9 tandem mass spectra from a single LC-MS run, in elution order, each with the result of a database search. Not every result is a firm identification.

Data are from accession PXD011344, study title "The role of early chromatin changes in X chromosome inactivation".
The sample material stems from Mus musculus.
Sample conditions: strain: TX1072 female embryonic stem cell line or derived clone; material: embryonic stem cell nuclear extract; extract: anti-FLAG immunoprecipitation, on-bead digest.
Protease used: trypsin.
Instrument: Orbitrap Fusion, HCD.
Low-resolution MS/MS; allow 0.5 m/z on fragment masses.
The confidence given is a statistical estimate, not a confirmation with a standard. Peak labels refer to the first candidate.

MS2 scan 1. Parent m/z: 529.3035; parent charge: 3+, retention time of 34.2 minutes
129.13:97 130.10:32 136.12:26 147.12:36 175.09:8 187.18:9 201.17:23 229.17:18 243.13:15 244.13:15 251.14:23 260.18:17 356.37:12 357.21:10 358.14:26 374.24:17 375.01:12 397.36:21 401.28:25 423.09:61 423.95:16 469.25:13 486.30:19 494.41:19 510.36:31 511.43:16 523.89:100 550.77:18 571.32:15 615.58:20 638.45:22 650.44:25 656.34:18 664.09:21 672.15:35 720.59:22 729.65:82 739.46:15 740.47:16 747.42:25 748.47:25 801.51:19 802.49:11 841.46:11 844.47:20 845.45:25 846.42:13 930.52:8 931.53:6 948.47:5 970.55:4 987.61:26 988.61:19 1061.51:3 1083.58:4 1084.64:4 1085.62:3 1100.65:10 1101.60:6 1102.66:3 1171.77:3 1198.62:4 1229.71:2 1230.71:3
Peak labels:
  129.13 y1-H2O
  136.12 Y immonium
  147.12 y1
  244.13 b2
  260.18 y2
  397.36 y3
  401.28 y6^2
  469.25 b4-NH3
  486.30 b4
  494.41 y8^2
  510.36 y4
  550.77 y9^2
  615.58 y10^2
  638.45 y5
  656.34 b6
  664.09 b11^2
  672.15 y11^2
  720.59 b12^2 or y12-H2O^2
  729.65 y12^2
  801.51 y6
  802.49 y6 M+1
  930.52 y7 or b8-H2O
  948.47 b8
  970.55 y8-NH3
  987.61 y8
  988.61 y8 M+1
  1083.58 y9-NH3
  1100.65 y9
  1101.60 y9 M+1
  1171.77 b10-H2O
  1229.71 y10
Best match: KDLEIGEYKIHLK
Match probability: 0.99
Close rivals: -
Chemical formula: C73H120N18O21 | Species: Mus musculus | Order not shown by the fragments: none

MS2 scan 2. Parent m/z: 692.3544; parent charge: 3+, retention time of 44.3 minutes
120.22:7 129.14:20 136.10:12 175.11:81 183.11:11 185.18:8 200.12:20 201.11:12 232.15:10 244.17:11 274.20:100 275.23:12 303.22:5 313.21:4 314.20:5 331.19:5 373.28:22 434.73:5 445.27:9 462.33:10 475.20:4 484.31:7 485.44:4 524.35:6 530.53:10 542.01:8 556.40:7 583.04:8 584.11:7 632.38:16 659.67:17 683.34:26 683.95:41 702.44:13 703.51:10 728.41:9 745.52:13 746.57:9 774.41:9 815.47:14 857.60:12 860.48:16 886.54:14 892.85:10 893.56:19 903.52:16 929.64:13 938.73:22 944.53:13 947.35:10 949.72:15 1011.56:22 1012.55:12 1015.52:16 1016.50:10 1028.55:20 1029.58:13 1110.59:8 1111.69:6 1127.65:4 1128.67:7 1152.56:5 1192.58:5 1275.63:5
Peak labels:
  120.22 F immonium
  129.14 y1-H2O
  136.10 b3^2
  183.11 b2-NH3
  200.12 b2
  244.17 y2
  313.21 y3-H2O
  314.20 y3-NH3
  331.19 y3
  445.27 y4
  530.53 y14^3 or b10^2
  702.44 y6
  815.47 y7
  929.64 y17-H2O^2
  938.73 y17^2
  944.53 y8
  947.35 b9
  1015.52 y9
  1016.50 y9 M+1
  1110.59 y10-H2O
  1111.69 y10-H2O M+1
  1128.67 y10
  1275.63 y11
Best match: AQAESNKAFLAELEQNSPK
Match probability: 0.99
Close rivals: -
Chemical formula: C89H143N25O32 | Species: Mus musculus | Order not shown by the fragments: A1-Q2, E4-A8, E14-Q15, P18-K19

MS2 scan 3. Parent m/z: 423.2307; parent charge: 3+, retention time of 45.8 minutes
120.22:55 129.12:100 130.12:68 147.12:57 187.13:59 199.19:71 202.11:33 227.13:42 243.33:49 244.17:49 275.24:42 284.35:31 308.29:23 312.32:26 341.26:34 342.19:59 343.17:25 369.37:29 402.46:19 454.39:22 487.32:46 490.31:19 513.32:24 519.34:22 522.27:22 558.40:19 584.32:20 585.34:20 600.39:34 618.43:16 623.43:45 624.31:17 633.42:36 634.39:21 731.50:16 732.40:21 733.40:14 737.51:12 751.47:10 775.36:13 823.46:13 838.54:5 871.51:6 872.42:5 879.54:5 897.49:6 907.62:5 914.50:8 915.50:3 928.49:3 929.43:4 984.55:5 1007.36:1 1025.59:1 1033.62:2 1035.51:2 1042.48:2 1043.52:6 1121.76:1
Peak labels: -
Best match: no reliable match

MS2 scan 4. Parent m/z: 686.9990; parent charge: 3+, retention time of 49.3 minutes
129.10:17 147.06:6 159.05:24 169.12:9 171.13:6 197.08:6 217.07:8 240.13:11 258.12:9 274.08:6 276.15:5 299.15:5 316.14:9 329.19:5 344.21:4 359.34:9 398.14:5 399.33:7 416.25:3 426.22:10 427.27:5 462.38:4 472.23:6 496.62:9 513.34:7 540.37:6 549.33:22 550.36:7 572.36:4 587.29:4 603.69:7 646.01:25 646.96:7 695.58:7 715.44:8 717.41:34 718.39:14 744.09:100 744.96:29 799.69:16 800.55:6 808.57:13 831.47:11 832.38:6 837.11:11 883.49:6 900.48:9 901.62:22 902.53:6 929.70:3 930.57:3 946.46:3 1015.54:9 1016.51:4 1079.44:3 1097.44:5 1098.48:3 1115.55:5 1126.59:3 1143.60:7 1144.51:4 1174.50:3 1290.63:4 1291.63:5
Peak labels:
  129.10 y1-H2O
  147.06 y1
  240.13 b2-H2O
  258.12 b2
  359.34 b3
  398.14 b4-H2O
  416.25 b4
  715.44 y13^2
  901.62 y17^2
  1115.55 y10
Best match: QETGITEGQGPVGEEEEK[+14.0157]K
Match probability: 0.80
Close rivals: something unlisted (0.20)

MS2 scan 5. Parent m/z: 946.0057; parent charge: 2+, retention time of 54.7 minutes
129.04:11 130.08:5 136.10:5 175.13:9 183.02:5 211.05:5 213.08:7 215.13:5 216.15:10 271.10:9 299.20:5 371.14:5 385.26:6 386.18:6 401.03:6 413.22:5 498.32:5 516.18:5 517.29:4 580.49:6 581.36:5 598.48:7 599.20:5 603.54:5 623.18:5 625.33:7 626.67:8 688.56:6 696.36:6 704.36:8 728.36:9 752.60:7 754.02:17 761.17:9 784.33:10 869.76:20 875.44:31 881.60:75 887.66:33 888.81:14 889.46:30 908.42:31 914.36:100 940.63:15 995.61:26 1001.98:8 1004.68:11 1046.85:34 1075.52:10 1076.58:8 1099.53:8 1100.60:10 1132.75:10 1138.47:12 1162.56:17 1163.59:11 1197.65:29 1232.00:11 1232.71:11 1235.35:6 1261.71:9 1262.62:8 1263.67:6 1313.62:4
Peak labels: -
Best match: none found

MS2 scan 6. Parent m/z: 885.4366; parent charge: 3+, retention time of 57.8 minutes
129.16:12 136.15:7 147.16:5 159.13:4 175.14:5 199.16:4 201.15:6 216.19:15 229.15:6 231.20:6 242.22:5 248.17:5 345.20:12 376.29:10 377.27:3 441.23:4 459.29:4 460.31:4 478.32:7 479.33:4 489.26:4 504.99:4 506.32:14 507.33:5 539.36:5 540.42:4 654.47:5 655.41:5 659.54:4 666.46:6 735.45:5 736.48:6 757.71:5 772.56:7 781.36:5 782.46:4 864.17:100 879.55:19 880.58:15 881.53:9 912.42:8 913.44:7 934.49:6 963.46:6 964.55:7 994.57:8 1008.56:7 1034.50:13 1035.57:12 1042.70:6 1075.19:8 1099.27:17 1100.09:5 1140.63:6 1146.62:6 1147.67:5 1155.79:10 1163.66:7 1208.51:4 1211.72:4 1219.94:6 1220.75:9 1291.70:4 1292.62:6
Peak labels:
  199.16 b2-NH3
  216.19 b2
  231.20 y2-NH3
  248.17 y2
  345.20 b3
  376.29 y3
  377.27 y3 M+1
  441.23 b4-NH3
  489.26 y4
  666.46 y12^2
  879.55 precursor-H2O^3
  1034.50 y9
  1099.27 y20^2
  1155.79 y21^2
  1208.51 b11
Best match: SQELGGQQDHQDLALTSDELLKQT
Match probability: 0.90
Close rivals: -
Chemical formula: C110H180N32O44 | Species: Mus musculus | Order not shown by the fragments: S1-Q2, G5-Q11, L13-L15, T16-L20, Q23-T24

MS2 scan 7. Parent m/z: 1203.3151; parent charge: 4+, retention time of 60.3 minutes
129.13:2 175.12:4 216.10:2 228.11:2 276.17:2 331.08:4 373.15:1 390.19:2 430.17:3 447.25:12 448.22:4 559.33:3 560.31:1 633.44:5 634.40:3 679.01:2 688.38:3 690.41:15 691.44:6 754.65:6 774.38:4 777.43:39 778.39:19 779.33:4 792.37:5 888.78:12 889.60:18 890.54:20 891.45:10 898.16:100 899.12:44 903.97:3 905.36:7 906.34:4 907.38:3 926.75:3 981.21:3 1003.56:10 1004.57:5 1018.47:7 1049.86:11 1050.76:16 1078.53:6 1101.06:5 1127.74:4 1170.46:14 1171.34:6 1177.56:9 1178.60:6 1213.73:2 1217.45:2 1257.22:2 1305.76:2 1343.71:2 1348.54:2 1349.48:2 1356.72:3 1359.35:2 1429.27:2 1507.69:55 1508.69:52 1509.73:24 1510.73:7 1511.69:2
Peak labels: -
Best match: no confident match

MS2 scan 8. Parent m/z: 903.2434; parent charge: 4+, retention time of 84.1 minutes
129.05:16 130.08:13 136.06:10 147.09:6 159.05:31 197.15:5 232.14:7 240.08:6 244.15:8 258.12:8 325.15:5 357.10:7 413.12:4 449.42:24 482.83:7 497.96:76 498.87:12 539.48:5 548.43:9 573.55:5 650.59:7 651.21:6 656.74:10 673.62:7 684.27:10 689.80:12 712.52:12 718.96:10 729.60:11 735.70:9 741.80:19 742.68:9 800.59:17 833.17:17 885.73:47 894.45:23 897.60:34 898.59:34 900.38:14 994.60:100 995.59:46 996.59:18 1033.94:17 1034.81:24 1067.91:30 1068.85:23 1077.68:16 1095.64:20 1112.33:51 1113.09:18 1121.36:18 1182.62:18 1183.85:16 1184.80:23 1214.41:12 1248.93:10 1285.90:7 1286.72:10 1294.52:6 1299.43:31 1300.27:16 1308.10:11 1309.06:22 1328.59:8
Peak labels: -
Best match: none found

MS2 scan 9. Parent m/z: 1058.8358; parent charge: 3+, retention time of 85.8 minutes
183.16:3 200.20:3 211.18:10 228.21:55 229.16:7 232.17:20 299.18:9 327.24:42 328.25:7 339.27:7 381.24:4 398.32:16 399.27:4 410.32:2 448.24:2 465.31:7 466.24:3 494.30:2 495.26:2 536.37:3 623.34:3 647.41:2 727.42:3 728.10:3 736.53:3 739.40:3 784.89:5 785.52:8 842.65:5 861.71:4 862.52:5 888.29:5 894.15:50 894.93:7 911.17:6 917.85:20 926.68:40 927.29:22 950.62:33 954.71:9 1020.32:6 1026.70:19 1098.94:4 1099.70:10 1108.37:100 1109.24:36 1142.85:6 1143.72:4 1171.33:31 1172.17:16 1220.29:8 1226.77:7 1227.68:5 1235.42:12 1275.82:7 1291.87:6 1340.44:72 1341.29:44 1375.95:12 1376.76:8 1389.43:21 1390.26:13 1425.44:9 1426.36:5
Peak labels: -
Best match: no peptide assigned